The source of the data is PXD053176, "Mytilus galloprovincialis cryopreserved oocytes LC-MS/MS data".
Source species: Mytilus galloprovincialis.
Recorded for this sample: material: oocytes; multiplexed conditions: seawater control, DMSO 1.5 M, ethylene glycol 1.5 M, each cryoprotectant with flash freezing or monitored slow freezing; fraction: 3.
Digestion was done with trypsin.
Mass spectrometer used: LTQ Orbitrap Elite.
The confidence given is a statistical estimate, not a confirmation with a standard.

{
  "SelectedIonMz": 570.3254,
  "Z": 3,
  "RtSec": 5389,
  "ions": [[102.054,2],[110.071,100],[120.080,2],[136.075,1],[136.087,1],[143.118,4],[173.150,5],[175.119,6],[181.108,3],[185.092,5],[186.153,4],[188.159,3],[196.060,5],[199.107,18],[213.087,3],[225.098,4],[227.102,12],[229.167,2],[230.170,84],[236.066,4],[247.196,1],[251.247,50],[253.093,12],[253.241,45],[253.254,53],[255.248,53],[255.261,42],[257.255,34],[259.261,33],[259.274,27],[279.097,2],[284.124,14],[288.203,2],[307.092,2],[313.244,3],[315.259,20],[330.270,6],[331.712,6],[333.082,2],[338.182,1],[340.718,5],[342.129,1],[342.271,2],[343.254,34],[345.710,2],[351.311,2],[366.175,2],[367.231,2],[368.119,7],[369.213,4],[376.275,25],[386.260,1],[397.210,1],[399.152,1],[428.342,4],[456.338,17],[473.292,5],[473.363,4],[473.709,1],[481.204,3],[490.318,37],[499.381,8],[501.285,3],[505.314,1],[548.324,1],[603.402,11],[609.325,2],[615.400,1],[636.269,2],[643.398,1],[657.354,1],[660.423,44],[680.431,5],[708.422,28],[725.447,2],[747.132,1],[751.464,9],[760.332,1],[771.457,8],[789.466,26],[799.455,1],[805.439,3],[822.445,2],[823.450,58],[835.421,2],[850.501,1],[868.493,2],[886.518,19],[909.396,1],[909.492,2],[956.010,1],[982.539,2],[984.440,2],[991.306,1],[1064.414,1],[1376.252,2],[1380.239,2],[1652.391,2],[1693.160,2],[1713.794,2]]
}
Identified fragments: imm. E = 102.05, imm. H = 110.07, int. DP-28 = 185.09, int. PE-28 = 199.11, int. DP = 213.09, int. DH-28 = 225.10, int. PE = 227.10, tag ion = 230.17, int. DH = 253.09, int. PEG = 284.12, a1 = 315.26, int. DPE = 342.13, b1 = 343.25, b4-18^2+ = 345.71, int. IDH = 366.18, int. DHD = 368.12, y1 = 376.28, int. PEGL = 397.21, int. DPEG = 399.15, a2 = 428.34, b2 = 456.34, y2-17 = 473.29, int. IDHD = 481.20, y2 = 490.32, y3 = 603.40, y4-17 = 643.40, y4 = 660.42, a4 = 680.43, b4 = 708.42, y5-18 = 771.46, y5 = 789.47, b5-18 = 805.44, b5 = 823.45, y6 = 886.52
Proposed sequence: [TMT6plex]-IIDHDPEGLNK[TMT6plex]
Certainty: 99%
Runners-up: n/a
Explained intensity: 56% | Protein's organism: Mytilus galloprovincialis | Observed mass: 1707.954 Da | Residues whose order the peaks leave open: D3-H4